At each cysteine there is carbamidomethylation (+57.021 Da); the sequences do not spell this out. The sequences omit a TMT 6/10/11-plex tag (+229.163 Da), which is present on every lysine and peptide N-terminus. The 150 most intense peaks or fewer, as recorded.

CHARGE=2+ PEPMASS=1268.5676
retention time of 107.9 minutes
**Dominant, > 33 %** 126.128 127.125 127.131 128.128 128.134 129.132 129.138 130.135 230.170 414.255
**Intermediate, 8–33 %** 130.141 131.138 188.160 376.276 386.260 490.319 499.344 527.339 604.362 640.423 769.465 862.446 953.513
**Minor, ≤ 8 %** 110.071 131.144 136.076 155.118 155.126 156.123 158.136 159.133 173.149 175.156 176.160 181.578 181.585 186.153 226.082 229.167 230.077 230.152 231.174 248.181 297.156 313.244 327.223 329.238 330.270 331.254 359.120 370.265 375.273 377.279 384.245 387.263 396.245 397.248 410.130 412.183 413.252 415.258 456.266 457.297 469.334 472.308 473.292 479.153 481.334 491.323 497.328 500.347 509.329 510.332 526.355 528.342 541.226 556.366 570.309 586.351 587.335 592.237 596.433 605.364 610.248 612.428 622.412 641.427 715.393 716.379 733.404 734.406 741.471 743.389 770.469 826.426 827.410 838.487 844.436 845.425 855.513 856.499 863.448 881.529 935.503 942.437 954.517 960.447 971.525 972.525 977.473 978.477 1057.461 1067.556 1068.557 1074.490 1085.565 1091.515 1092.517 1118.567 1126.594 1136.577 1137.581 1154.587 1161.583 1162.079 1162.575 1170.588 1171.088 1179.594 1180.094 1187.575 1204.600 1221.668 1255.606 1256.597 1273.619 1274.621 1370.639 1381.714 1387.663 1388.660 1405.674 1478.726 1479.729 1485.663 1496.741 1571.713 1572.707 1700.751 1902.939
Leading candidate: PSILES[Phospho]DNS[Phospho]LNDEENNK, 99%
Mods: phosphorylation on S6 and phosphorylation on S9 | Calculated mass: 2535.1185 Da | Precursor mass error: +0.9 ppm | Explained intensity: 85% | Bonds covered: 13 of 16 | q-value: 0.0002 | Protein: Oocyst rupture protein 1, putative (PF3D7_1146600, Q8IHQ2) | Location: 2-18 | Species: Plasmodium falciparum | Order not fixed by the main ion series: S6-S9
Ion assignments:
| m/z | ion |
|---|---|
| 126.128 | reporter ion |
| 127.125 | reporter ion |
| 127.131 | reporter ion |
| 128.128 | reporter ion |
| 128.134 | reporter ion |
| 129.132 | reporter ion |
| 129.138 | reporter ion |
| 130.135 | reporter ion |
| 130.141 | reporter ion |
| 131.138 | reporter ion |
| 131.144 | reporter ion |
| 230.077 | DN internal |
| 230.170 | whole tag |
| 231.174 | whole tag iso1 |
| 327.223 | b1 |
| 359.120 | NDE internal |
| 376.276 | y1 |
| 377.279 | y1 iso1 |
| 386.260 | a2 |
| 387.263 | a2 iso1 |
| 396.245 | b2-H2O |
| 397.248 | b2-H2O iso1 |
| 410.130 | LES[Phospho] internal |
| 414.255 | b2 |
| 415.258 | b2 iso1 |
| 472.308 | y2-H2O |
| 473.292 | y2-NH3 |
| 490.319 | y2 |
| 491.323 | y2 iso1 |
| 499.344 | a3 |
| 500.347 | a3 iso1 |
| 509.329 | b3-H2O |
| 510.332 | b3-H2O iso1 |
| 527.339 | b3 |
| 528.342 | b3 iso1 |
| 586.351 | y3-H2O |
| 587.335 | y3-NH3 |
| 604.362 | y3 |
| 605.364 | y3 iso1 |
| 612.428 | a4 |
| 622.412 | b4-H2O |
| 640.423 | b4 |
| 641.427 | b4 iso1 |
| 715.393 | y4-H2O |
| 716.379 | y4-NH3 |
| 733.404 | y4 |
| 734.406 | y4 iso1 |
| 741.471 | a5 |
| 769.465 | b5 |
| 770.469 | b5 iso1 |
| 838.487 | b6-H3PO4 |
| 844.436 | y5-H2O |
| 845.425 | y5-NH3 |
| 862.446 | y5 |
| 863.448 | y5 iso1 |
| 953.513 | b7-H3PO4 |
| 954.517 | b7-H3PO4 iso1 |
| 960.447 | y6-NH3 |
| 977.473 | y6 |
| 978.477 | y6 iso1 |
| 1067.556 | b8-H3PO4 |
| 1068.557 | b8-H3PO4 iso1 |
| 1074.490 | y7-NH3 |
| 1091.515 | y7 |
| 1092.517 | y7 iso1 |
| 1187.575 | y8-NH3 |
| 1204.600 | y8 |
| 1273.619 | y9-H3PO4 |
| 1274.621 | y9-H3PO4 iso1 |
| 1387.663 | y10-H3PO4 |
| 1388.660 | y10-H3PO4 iso1 |

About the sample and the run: Species: Plasmodium falciparum 3D7. Conditions of this sample: strain: 3D7 DiCre PP7-HA:loxP; material: schizonts (saponin-lysed parasite pellet); medium: RPMI 1640 with Albumax II in human erythrocytes; extract: SMOAC phosphopeptide enrichment, basic reversed-phase fractionation; tmt channels: vehicle (DMSO) vs rapamycin-induced PP7 disruption, 5 each; fraction: fraction 4. The peptides come from proteins digested with trypsin. Instrument: Orbitrap Eclipse (fragmentation by HCD).